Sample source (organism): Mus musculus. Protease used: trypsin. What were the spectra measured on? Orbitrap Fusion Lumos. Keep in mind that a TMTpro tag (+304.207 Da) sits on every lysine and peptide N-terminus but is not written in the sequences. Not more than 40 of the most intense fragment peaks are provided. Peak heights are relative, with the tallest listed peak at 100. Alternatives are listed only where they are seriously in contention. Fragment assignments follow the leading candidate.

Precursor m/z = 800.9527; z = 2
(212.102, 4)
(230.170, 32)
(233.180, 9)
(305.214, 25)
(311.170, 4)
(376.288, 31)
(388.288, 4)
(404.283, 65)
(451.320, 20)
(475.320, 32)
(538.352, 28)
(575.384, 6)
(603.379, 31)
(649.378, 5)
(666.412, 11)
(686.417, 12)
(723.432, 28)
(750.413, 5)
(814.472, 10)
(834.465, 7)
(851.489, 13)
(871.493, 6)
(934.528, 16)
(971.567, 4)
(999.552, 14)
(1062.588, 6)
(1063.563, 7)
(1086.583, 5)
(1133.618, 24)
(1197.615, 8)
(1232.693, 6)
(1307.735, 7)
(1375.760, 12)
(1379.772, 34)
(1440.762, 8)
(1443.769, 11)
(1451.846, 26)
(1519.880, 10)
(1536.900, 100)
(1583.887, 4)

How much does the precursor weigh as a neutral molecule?
Neutral mass = 2 × (m/z − 1.00728) = 1599.891 Da.

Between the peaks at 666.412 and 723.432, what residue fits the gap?
A gap of 57.020 fits glycine (G), residue mass 57.021.

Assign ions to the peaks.
451.320,y1 +K
538.352,y2 +S
666.412,y3 +Q
723.432,y4 +G
851.489,y5 +Q
1197.615,y8 +AQM(+15.99)
404.283,b1 +V
475.320,b2 +A
603.379,b3 +Q
750.413,b4 +M(+15.99)
649.378,y3-17
834.465,y5-17
934.528,y6-64
1062.588,y7-64
1133.618,y8-64
686.417,b4-64
814.472,b5-64
871.493,b6-64
999.552,b7-64
1086.583,b8-64
376.288,a1
575.384,a3
305.214,tag ion

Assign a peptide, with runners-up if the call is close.
1) VAQM(+15.99)QGQSK 99%

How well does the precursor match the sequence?
Error in ppm: +0.5 (calculated m/z 800.9523).